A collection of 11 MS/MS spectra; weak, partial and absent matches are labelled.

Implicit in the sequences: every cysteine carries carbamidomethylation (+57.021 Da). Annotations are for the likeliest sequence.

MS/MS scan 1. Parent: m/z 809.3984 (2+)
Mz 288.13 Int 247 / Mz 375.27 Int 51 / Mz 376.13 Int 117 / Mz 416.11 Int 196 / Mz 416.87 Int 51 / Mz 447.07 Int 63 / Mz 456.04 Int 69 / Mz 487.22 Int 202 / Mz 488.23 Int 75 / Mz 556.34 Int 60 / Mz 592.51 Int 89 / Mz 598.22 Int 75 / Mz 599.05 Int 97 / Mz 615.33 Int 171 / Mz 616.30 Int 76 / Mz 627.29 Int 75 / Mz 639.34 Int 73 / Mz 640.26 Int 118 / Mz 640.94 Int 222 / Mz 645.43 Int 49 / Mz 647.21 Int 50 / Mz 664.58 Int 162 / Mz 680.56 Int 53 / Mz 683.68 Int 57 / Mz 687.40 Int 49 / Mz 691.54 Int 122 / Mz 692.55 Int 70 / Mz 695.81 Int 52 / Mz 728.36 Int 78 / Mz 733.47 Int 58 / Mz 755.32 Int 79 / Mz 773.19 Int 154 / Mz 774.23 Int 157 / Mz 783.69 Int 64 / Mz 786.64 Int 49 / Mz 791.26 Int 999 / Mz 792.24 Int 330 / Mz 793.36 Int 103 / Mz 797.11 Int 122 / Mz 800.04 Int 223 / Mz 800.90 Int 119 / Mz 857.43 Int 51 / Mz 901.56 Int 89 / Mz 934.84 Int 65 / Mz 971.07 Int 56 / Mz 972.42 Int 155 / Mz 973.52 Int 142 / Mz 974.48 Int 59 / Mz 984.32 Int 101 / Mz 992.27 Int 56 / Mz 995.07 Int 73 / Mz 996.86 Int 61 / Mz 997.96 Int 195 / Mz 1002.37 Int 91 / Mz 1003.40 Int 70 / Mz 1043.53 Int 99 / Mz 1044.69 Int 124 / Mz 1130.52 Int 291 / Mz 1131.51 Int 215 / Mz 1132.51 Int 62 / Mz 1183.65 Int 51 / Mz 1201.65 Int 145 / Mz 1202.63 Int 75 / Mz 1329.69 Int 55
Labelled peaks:
288.13,y2 +LR
615.33,y5 +QAQ
728.36,y6 +L
857.43,y7 +E
972.42,y8 +D
1043.53,y9 +A
1130.52,y10 +S
1201.65,y11 +A
1002.37,b11
598.22,y5-NH3
627.29,b8-H2O
984.32,b11-H2O
416.11,b5 or y3
487.22,y4 or b6
800.04,parent-H2O^2
616.30,y5 13C
1003.40,b11 13C
1131.51,y10 13C
1202.63,y11 13C
Assignment: ADASAASADELQAQLR at M+1, 99%
Monoisotopic mass: 1615.7802 Da
Cleavages seen: 8 of 15

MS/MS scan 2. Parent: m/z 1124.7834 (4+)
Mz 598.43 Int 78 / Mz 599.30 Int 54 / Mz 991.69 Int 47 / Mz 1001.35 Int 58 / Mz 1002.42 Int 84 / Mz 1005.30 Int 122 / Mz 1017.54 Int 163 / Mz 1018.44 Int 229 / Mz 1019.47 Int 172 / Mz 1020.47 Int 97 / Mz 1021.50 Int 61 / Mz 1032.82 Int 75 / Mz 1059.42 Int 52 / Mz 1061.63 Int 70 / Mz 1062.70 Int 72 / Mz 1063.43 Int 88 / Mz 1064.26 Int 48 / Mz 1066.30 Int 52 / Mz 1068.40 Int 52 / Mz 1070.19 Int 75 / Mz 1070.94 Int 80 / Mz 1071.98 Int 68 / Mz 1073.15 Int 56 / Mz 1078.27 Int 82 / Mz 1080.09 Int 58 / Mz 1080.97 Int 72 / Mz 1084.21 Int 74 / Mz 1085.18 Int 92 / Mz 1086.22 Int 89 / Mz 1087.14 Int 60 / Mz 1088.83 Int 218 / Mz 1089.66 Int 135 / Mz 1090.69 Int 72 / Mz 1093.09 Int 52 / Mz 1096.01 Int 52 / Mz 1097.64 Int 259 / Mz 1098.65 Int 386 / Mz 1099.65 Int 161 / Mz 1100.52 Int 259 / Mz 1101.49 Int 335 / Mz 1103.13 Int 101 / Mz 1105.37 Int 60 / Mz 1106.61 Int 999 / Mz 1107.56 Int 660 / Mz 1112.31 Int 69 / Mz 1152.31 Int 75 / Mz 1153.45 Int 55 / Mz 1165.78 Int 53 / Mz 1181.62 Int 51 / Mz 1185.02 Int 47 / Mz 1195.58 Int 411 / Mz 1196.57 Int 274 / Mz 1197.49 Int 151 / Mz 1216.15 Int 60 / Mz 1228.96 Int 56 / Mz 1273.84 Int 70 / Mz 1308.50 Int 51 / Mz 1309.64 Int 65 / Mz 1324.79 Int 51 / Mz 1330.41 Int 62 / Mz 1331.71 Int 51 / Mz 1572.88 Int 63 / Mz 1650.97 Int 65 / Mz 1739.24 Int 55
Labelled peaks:
1098.65,y9
1195.58,y10 +P
1085.18,b19^2
1273.84,b22^2 +VDY
1330.41,b23^2 +I
1650.97,b29^2
1099.65,y9 13C
1196.57,y10 13C
Assignment: MFETFSYLPPLSDEQIAAQVDYIVAN(deam)GWIPCLEFAESDK at M+1, 50%; MFETFSYLPPLSDEQ(deam)IAAQVDYIVANGWIPCLEFAESDK at M+1, 5%

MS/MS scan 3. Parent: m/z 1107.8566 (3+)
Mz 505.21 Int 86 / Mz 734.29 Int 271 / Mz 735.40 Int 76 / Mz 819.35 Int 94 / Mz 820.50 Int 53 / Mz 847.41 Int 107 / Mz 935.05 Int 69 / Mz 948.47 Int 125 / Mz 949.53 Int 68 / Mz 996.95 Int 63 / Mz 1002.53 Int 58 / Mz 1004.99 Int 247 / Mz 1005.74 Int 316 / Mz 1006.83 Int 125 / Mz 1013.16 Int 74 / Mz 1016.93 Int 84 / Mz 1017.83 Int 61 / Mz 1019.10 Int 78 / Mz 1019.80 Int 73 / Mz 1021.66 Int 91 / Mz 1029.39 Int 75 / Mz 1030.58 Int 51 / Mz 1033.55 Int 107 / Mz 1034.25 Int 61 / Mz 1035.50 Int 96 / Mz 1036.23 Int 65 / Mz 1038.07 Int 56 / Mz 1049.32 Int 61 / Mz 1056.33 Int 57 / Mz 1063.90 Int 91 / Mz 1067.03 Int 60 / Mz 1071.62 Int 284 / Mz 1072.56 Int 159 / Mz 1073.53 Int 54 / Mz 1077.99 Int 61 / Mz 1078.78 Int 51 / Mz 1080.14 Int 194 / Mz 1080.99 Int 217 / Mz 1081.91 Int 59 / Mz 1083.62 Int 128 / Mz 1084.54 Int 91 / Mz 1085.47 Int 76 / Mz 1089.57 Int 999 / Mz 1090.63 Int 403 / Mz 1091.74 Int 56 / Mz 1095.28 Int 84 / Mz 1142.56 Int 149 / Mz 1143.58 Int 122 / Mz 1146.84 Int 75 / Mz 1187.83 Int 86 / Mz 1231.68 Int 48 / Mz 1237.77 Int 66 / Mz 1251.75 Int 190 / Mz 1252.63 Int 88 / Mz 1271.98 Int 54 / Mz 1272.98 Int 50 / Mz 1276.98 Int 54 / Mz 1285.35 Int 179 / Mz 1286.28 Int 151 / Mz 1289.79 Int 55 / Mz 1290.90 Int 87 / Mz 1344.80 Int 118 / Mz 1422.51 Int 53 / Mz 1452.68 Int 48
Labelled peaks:
505.21,y4
734.29,y6 +TQ
847.41,y7 +L
948.47,y8 +T
935.05,y17^2
1016.93,y18^2 +Y
1089.57,y19^2 +F
1251.75,y22^2 +PLL
819.35,b9
1029.39,b11 +PL
1142.56,b12 +L
1452.68,b14 +FY
1237.77,b24^2
1344.80,b26^2 +LT
1002.53,y9-NH3
1080.99,y19-H2O^2
1005.74,b19-H2O^2
1077.99,b21-H2O^2
1285.35,b25-H2O^2
735.40,y6 13C
820.50,b9 13C
949.53,y8 13C
1030.58,b11 13C
1143.58,b12 13C
Assignment: GFPSAGSSQPLLFYDITCSGSEATLTQCLGR at M+1, 90%
Monoisotopic mass: 3319.5489 Da
Cleavages seen: 10 of 30

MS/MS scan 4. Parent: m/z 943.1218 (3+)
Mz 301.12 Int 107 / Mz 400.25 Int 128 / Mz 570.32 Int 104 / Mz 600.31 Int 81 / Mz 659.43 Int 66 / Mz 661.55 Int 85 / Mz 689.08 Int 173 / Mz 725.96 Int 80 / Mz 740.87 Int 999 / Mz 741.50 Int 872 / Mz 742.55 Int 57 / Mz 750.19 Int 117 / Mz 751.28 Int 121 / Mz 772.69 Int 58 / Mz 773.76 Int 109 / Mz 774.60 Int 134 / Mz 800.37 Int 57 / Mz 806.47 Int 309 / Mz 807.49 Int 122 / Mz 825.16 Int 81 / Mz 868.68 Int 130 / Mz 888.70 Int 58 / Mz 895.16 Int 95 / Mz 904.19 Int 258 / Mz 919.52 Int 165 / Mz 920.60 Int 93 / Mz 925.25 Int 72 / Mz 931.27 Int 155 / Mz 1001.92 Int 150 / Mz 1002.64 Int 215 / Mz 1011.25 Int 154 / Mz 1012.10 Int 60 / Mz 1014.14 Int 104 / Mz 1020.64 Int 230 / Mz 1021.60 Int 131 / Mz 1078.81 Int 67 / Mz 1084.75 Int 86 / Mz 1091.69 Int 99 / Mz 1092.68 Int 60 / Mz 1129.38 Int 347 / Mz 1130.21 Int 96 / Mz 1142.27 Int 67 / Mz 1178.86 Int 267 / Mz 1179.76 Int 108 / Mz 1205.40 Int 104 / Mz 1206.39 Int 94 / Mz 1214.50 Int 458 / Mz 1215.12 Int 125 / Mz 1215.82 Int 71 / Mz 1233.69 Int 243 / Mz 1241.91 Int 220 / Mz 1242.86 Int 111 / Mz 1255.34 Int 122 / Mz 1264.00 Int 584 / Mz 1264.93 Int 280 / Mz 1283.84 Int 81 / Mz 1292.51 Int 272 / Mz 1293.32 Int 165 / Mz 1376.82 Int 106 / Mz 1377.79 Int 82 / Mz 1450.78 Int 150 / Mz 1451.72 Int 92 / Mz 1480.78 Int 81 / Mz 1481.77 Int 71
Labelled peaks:
659.43,y6
806.47,y7 +F
919.52,y8 +I
1020.64,y9 +T
1091.69,y10 +A
1376.82,y13 +PTS
689.08,y13^2
1014.14,y18^2
1078.81,y19^2 +E
1129.38,y20^2 +T
1178.86,y21^2 +V
1214.50,y22^2 +A
1264.00,y23^2 +V
301.12,b2 +YH
400.25,b3 +V
570.32,b5 +AV
800.37,b7 +TE
661.55,b11^2
1450.78,b12 +E
725.96,b12^2
774.60,b13^2 +P
825.16,b14^2 +T
904.19,b16^2 +SA
1011.25,b18^2 +TI
1084.75,b19^2 +F
1142.27,b20^2 +D
1241.91,b22^2 +QA
1292.51,b23^2 +T
895.16,b16-H2O^2
868.68,y16^2 or b15^2
807.49,y7 13C
920.60,y8 13C
1021.60,y9 13C
1092.68,y10 13C
1377.79,y13 13C
1451.72,b12 13C
Assignment: YHVAVTEYKDDEPTSATIFDQATPK at M+1, 98%
Monoisotopic mass: 2825.3396 Da
Cleavages seen: 18 of 24

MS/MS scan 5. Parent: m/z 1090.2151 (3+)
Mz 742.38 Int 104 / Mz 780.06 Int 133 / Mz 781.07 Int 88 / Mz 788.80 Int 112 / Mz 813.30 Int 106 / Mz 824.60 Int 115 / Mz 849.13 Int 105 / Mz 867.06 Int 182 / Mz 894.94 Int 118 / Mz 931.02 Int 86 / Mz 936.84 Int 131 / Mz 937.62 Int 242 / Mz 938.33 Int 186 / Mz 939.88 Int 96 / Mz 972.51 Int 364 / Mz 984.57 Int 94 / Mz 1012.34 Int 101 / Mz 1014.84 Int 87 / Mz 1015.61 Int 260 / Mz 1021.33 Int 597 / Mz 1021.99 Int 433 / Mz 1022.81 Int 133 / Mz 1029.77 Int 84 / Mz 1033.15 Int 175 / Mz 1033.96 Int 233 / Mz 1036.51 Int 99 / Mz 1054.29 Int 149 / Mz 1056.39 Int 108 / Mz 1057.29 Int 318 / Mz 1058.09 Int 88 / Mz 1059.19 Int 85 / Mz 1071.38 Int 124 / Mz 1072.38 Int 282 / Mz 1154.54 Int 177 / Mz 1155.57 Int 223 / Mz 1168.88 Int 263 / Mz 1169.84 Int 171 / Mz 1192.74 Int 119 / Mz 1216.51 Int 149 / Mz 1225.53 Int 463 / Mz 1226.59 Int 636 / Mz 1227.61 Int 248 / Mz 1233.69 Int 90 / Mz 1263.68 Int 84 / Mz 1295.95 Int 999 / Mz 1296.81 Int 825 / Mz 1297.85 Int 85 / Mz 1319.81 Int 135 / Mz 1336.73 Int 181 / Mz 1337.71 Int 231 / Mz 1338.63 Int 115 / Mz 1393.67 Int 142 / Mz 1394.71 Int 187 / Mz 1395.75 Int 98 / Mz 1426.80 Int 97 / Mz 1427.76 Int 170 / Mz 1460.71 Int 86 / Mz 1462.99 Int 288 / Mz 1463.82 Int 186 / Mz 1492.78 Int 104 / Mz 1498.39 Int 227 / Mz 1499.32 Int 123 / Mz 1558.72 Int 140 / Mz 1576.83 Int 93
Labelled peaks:
742.38,y8
813.30,y9 +A
1336.73,y16
788.80,y19^2 +PAA
972.51,y23^2
1021.33,y24^2 +P
1154.54,b14
1225.53,b15 +A
1393.67,b17 +PA
1426.80,b35^2
1460.71,y18-H2O
Assignment: AGEQGAVAAAGEAAAPAPEAPAAPGGVAAAAADAAAAPR at M+3, 60%

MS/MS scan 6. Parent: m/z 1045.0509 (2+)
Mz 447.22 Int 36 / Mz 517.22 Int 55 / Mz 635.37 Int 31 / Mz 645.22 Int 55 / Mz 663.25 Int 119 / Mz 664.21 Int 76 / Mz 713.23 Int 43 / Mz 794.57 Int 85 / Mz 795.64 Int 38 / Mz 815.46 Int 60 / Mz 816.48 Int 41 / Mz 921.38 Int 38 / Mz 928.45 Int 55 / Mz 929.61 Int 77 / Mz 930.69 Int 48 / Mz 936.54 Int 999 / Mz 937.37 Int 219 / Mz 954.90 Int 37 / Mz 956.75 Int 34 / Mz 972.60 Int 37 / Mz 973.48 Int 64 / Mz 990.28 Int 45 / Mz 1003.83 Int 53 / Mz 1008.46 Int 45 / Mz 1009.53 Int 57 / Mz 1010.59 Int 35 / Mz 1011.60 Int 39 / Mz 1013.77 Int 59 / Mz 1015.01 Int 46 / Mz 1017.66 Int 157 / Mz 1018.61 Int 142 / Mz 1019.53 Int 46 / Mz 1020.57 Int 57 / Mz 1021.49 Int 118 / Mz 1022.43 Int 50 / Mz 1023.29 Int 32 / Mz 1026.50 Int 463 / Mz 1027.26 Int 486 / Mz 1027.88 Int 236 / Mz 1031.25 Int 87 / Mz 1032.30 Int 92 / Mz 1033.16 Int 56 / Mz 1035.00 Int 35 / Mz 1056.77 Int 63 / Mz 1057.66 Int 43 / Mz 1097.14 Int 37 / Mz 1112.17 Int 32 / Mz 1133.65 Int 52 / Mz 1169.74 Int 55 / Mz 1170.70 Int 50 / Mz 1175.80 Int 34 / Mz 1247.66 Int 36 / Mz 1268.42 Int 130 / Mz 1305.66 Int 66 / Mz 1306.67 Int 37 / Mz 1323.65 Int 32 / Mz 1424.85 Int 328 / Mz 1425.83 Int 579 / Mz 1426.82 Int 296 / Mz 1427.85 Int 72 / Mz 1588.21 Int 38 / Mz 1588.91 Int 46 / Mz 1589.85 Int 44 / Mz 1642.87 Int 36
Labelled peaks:
517.22,y5
929.61,y9
1425.83,y14
1588.91,y15 +Y
936.54,y17^2 +PW
663.25,b5
1031.25,b9
1642.87,b15
645.22,b5-H2O
635.37,a5
930.69,y9 13C
1426.82,y14 13C
1589.85,y15 13C
Assignment: SEPWYPSALQLAQ(deam)VALASR at M+1, 25%; SEPWYPSALQ(deam)LAQVALASR at M+1, 20%

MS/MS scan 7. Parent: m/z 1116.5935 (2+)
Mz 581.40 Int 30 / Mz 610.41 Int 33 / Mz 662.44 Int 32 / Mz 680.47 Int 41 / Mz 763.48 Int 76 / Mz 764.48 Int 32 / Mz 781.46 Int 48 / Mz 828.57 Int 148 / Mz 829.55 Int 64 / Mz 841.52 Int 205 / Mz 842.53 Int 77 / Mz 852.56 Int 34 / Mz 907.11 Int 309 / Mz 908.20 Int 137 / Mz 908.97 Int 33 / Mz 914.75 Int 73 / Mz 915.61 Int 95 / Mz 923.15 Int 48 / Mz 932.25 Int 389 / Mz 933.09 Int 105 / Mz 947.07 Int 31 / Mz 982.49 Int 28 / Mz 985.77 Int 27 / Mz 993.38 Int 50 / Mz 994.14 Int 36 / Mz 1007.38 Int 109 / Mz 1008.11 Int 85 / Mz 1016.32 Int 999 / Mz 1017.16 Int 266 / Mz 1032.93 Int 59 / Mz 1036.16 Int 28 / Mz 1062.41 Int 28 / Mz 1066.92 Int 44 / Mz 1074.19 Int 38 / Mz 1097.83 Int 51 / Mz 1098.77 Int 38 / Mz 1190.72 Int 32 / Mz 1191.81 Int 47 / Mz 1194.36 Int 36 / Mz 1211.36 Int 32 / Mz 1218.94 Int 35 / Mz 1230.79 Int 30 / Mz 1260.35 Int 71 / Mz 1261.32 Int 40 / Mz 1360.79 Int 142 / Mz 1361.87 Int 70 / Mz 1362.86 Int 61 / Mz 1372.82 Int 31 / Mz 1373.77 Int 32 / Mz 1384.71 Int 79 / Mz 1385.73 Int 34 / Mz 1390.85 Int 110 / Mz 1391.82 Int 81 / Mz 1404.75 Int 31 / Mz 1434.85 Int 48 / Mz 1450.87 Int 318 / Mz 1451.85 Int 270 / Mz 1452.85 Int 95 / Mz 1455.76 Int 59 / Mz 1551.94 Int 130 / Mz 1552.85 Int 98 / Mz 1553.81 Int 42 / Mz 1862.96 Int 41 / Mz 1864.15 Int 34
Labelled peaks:
841.52,y8
1097.83,y10 +QQ
1450.87,y13 +PQQ
1551.94,y14 +T
1862.96,y17 +PTL
932.25,y17^2
1016.32,y19^2 +PA
680.47,b7
781.46,b8 +T
1390.85,b13
1007.38,y19-H2O^2
662.44,b7-H2O
763.48,b8-H2O
1372.82,b13-H2O
1373.77,b13-NH3
764.48,b8-H2O 13C
842.53,y8 13C
1098.77,y10 13C
1391.82,b13 13C
1451.85,y13 13C
1552.85,y14 13C
1864.15,y17 13C
Assignment: VTPAPTLTPQQQQPQVQNAGK at M+1, 90%
Monoisotopic mass: 2230.1706 Da
Cleavages seen: 6 of 20

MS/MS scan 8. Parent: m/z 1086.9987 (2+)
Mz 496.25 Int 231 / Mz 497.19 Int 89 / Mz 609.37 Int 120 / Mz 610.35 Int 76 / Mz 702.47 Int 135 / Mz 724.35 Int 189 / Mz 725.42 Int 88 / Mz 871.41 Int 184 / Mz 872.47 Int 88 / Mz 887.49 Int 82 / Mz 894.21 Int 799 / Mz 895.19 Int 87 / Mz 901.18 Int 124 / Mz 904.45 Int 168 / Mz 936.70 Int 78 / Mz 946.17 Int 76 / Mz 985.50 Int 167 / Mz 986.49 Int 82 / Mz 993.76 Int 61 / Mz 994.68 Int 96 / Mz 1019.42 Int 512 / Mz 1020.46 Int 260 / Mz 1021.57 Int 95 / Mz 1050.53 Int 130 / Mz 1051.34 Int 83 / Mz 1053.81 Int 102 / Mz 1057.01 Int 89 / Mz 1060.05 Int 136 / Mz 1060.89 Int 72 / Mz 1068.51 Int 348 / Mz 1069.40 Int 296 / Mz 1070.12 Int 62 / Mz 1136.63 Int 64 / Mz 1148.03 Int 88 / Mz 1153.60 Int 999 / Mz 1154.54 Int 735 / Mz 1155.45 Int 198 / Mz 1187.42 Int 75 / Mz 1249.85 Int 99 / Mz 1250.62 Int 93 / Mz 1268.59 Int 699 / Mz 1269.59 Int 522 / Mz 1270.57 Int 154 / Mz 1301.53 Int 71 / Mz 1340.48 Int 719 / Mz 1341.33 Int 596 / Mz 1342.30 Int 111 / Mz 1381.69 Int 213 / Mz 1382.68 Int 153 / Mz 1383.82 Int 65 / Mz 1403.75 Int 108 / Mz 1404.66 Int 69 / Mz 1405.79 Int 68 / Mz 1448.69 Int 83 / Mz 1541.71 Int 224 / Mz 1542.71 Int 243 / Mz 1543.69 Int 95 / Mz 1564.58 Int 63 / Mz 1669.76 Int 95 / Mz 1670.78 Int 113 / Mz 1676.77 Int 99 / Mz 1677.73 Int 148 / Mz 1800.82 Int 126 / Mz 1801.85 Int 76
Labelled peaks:
496.25,y4
609.37,y5 +I
724.35,y6 +D
871.41,y7 +F
985.50,y8 +N
1153.60,y10 +PA
1268.59,y11 +D
1381.69,y12 +I
1541.71,y13 +C
1669.76,y14 +Q
1800.82,y15 +M
901.18,y15^2
904.45,b8
1019.42,b9 +D
1187.42,b11 +PA
1301.53,b12 +N
1448.69,b13 +F
1676.77,b15 +DI
1136.63,y10-NH3
887.49,b8-NH3
497.19,y4 13C
725.42,y6 13C
872.47,y7 13C
986.49,y8 13C
1020.46,b9 13C
1154.54,y10 13C
1269.59,y11 13C
1382.68,y12 13C
1542.71,y13 13C
1670.78,y14 13C
1801.85,y15 13C
Assignment: GQSVMQCIDPANFDIYTGR at M+1, 99%
Monoisotopic mass: 2170.9776 Da
Cleavages seen: 11 of 18

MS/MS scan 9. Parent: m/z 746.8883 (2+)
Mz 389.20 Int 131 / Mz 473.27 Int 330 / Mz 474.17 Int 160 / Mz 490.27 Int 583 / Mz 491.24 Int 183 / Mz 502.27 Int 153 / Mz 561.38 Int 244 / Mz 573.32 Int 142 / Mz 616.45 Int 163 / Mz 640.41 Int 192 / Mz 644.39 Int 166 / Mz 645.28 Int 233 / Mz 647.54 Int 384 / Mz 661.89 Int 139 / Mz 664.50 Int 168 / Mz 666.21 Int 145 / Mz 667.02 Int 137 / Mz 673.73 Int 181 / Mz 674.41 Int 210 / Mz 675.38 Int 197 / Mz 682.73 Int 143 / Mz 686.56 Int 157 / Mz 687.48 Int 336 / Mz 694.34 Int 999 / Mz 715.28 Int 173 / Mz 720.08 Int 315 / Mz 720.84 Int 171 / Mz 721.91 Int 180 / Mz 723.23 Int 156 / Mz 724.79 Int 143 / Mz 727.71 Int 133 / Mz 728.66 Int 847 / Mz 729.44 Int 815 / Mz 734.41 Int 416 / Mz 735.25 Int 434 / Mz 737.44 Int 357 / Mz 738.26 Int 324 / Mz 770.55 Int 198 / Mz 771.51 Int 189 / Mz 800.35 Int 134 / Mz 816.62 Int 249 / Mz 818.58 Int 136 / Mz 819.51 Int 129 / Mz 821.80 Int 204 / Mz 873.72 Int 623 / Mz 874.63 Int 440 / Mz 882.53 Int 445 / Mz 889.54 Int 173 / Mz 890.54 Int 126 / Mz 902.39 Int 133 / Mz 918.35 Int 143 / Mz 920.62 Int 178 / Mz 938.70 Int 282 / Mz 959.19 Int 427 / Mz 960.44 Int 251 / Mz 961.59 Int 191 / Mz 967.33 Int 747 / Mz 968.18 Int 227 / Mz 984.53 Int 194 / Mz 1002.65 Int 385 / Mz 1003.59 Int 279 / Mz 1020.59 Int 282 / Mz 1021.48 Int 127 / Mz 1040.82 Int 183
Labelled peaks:
490.27,y3 +WER
561.38,y4 +A
674.41,y5 +I
889.54,y7 +SQ
818.58,b8
1002.65,b10 +IA
800.35,b8-H2O
984.53,b10-H2O
737.44,parent-H2O^2
491.24,y3 13C
890.54,y7 13C
1003.59,b10 13C
Assignment: SVITMASQIAWER at M+1, 30%

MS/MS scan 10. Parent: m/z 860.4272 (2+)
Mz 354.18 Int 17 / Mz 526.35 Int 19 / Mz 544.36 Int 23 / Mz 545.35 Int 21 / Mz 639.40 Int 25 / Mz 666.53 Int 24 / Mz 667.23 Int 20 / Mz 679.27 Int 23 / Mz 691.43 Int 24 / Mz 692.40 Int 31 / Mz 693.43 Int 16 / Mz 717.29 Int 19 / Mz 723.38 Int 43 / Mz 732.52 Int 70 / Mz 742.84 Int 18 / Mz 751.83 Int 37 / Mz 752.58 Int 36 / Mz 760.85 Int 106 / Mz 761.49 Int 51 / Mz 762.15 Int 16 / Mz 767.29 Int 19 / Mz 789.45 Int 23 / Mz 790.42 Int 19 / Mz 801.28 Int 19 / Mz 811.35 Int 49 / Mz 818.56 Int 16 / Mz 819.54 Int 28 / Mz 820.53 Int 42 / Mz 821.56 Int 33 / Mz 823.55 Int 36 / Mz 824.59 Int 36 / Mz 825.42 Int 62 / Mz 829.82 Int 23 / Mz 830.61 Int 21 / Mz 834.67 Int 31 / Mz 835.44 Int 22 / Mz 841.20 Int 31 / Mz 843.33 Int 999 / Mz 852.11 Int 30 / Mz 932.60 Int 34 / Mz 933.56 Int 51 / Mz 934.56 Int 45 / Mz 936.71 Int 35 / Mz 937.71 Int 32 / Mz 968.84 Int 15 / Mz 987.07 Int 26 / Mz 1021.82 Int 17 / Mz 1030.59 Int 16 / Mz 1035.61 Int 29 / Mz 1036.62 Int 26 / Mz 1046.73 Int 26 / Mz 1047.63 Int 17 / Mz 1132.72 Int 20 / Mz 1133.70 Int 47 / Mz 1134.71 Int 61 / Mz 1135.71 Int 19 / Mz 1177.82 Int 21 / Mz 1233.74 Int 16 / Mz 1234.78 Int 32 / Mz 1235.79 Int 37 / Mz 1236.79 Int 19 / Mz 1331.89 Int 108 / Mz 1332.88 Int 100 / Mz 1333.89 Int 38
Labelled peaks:
544.36,y4
691.43,y5 +F
819.54,y6 +Q
932.60,y7 +L
Assignment: AEGPMTSILQFSFYK at M+1, 75%

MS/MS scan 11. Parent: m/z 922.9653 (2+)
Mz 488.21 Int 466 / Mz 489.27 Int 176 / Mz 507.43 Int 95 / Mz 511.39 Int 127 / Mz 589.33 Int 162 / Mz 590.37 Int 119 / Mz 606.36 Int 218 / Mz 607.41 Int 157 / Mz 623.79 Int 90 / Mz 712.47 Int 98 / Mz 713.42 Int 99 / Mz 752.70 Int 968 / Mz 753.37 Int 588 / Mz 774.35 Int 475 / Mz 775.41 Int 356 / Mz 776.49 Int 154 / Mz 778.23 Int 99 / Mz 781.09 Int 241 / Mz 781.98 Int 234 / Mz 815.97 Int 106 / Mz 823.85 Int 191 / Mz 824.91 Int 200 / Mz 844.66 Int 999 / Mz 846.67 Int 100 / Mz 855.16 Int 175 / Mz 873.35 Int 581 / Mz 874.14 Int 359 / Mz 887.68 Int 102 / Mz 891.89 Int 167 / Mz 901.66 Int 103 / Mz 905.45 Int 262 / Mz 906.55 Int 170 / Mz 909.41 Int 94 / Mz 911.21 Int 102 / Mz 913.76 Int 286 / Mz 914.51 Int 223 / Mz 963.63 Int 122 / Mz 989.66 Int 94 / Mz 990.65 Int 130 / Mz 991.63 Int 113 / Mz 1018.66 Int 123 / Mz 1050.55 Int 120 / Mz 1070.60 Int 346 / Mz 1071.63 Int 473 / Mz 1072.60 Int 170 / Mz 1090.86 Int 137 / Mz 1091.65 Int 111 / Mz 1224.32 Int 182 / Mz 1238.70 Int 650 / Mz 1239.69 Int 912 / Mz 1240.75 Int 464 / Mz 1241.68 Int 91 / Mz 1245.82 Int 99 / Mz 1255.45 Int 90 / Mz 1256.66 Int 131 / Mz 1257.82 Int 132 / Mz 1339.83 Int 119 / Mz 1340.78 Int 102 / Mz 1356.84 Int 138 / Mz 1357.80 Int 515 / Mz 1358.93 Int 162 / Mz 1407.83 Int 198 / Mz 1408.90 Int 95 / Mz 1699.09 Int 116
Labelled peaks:
488.21,y4
589.33,y5 +T
1239.69,y13
1407.83,y15 +PA
752.70,y16^2 +P
824.91,y18^2 +SG
873.35,y19^2 +P
606.36,b7
1256.66,b15
1357.80,b16 +T
1238.70,b15-H2O
1339.83,b16-H2O
507.43,a6
774.35,y8 or b9
1071.63,y11 or b12
489.27,y4 13C
1240.75,y13 13C
1340.78,b16-H2O 13C
1358.93,b16 13C
1408.90,y15 13C
Assignment: VPSGPPAPAPQ(deam)AGGATPEDK, 75%; VPSGPPAPAPQAGGATPEDK at M+1, 15%
The extra dalton could be deamidation or an isotope peak.

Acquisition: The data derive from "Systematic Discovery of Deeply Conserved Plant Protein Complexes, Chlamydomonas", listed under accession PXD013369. The sample derives from Chlamydomonas reinhardtii. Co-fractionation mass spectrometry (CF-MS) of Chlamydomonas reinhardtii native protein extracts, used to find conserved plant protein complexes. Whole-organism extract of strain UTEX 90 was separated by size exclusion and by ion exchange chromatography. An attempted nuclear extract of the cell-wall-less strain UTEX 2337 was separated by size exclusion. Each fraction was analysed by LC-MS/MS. For digestion, trypsin was used. Fragment m/z values are accurate only to about 0.5.